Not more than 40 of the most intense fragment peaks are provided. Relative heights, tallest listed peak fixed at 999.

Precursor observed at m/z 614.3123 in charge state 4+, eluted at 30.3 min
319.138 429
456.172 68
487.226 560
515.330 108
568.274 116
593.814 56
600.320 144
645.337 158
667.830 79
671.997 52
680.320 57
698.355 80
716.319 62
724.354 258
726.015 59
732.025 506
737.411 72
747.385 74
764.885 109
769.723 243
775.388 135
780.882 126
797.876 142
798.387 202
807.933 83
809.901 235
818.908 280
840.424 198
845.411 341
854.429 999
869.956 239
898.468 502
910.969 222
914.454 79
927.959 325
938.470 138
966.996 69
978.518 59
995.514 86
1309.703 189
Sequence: FLSC[+71.0371]HGPLANRQPGSAFLPAHY
Match confidence: favoured
Fragment assignments:
mz,ion
319.138,y2
487.226,y4
600.320,y5
698.355,b12++
716.319,b6
732.025,y20+++
747.385,y6
764.885,y14++
769.723,y21+++
775.388,b14++
809.901,b15-H2O++
818.908,b15++
845.411,b16-H2O++
854.429,b16++
869.956,y16++
898.468,y17++
927.959,b17++
966.996,y18++

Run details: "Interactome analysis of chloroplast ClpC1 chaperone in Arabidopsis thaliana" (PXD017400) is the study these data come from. Sampled organism(s): Arabidopsis thaliana. Experimental condition: material: rosette leaf, StrepTactin affinity eluate. For digestion, trypsin was used. Data were collected on Q Exactive.